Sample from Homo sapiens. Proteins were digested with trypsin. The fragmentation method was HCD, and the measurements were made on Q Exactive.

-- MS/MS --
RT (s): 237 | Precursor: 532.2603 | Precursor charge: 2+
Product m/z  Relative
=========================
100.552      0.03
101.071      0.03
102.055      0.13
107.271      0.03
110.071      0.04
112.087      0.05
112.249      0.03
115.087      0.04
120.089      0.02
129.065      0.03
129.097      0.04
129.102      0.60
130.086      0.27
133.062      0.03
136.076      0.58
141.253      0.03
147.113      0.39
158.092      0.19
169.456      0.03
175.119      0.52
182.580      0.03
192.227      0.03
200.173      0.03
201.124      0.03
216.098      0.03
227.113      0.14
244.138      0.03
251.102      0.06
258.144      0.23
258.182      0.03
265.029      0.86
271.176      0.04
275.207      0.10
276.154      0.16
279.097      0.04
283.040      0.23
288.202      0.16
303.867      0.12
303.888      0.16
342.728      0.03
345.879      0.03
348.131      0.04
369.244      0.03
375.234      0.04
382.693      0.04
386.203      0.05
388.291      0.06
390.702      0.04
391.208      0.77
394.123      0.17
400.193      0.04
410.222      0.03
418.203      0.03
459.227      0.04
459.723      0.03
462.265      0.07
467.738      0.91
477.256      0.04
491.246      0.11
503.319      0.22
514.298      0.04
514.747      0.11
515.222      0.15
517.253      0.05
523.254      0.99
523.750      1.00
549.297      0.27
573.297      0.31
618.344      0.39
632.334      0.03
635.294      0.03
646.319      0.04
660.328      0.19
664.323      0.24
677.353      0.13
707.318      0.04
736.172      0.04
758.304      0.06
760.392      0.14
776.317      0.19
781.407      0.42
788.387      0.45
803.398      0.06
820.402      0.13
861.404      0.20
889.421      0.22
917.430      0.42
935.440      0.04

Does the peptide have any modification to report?
No, nothing to report.

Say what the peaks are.
y1 +R 175.12, y2 +L 288.20, y3 +S 375.23, y4 +S 462.27, y5 +S 549.30, y6 +D 664.32, y8^2+ +NR 467.74, b3 +ENR 400.19, b4 +D 515.22, b7 +SSS 776.32, y1-17 158.09, y2-17 271.18, y6-18 646.32, y7-17 803.40, y8-17^2+ 459.23, b7-18 758.30, a1 102.06, a2 216.10, prec-18^2+ 523.25, prec-17^2+ 523.75, immonium R-17 112.09

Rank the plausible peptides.
ENRDSSSLR (prob. 99%)
Probable second peptide in the scan: SRLSESQEK, charge 2, m/z 532.27; its peaks: y1 147.11, b2 244.14, y2 276.15, y4 491.25, b5 573.30, b6 660.33, y6 707.32, b7 788.39, y7 820.40, b8 917.43